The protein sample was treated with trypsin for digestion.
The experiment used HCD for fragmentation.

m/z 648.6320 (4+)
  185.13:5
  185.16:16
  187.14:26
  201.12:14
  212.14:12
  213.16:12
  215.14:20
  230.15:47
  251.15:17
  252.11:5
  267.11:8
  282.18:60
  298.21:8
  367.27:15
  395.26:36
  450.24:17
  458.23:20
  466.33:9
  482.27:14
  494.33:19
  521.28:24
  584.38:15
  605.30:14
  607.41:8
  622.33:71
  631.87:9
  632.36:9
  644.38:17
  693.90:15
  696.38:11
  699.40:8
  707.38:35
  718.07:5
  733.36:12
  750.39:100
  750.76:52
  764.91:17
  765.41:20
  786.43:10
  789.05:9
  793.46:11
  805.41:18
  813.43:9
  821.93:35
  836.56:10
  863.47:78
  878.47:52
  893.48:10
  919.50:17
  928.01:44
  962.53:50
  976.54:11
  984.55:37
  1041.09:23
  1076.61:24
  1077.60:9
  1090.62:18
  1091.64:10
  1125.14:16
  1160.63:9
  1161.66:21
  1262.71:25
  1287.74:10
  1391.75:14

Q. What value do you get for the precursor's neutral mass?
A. From (m/z − 1.00728) × 4 we get 2590.499 Da.

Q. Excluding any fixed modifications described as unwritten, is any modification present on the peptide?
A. No.

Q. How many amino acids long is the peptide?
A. The peptide has 23 residues.

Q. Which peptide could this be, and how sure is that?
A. ITKPALLVLNHETAKVIQTAFQR
Certainty: 99%

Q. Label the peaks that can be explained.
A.
185.13 → int(AL)
185.16 → int(LV-CO)
187.14 → a2
212.14 → int(TK-H2O)
213.16 → int(LV)
215.14 → b2
230.15 → int(TK)
252.11 → int(NH)
267.11 → int(HE)
282.18 → int(PAL)
298.21 → int(ALL)
395.26 → int(PALL)
450.24 → y3
494.33 → int(PALLV)
521.28 → y4
605.30 → y5-NH3
607.41 → int(PALLVL)
622.33 → y5
631.87 → y11^2
632.36 → y11^2 isotope
644.38 → p-NH3^4
696.38 → y12^2
718.07 → y19^3
733.36 → y6-NH3
750.39 → y6
764.91 → y13^2
765.41 → y13^2 isotope
813.43 → y14-NH3^2
821.93 → y14^2
836.56 → b8
863.47 → y7
878.47 → y15^2
919.50 → y16-NH3^2
928.01 → y16^2
962.53 → y8
984.55 → y17^2
1041.09 → y18^2
1076.61 → y19^2
1090.62 → y9
1125.14 → y20^2
1161.66 → y10
1262.71 → y11
1391.75 → y12